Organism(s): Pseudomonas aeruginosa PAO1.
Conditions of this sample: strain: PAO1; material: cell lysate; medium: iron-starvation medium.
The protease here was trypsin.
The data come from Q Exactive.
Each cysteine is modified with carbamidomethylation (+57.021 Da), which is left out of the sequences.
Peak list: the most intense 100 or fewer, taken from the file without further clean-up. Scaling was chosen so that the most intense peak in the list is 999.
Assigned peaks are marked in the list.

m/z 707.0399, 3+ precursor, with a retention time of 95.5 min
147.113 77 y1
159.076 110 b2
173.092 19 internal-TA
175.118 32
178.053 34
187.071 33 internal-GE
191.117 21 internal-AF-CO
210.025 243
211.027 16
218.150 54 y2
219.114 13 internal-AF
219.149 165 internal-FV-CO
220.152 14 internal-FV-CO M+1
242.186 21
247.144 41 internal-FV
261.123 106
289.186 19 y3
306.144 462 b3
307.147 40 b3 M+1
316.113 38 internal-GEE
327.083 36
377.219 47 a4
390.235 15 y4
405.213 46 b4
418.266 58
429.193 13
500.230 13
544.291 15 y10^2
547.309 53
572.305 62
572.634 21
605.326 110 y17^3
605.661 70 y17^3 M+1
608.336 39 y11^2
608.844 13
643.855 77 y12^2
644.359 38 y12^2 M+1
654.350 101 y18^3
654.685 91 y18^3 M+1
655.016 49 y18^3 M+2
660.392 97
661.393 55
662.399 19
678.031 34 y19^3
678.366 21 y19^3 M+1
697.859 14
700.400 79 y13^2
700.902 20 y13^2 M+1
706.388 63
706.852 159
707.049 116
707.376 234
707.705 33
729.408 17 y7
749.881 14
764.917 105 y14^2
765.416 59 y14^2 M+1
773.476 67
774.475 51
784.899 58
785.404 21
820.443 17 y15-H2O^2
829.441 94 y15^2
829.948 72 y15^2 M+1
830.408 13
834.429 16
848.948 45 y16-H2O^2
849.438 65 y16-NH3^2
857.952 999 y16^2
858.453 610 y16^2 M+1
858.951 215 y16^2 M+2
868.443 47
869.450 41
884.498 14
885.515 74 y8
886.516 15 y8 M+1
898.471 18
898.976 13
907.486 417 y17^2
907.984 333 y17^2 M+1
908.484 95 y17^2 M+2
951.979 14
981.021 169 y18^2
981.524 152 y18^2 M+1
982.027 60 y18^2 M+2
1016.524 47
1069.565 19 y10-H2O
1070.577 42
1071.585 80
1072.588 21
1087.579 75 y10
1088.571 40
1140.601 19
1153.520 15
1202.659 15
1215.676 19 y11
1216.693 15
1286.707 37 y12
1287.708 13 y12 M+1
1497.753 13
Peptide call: SAFVGEELAKSDRPELTAAK
ID confidence: secure, 99%
Molecular formula: C92H151N25O32; Theoretical neutral mass: 2118.0957 Da; Precursor error: +1.0 ppm; Share of listed intensity explained: 72%; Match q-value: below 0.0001; From protein: Electron transfer flavoprotein subunit alpha (etfA, Q9HZP7); Location: 176-195; Organism: Pseudomonas aeruginosa; Measured neutral mass: 2118.098 Da; Residues the ladder does not order: S11-D12, P14-L16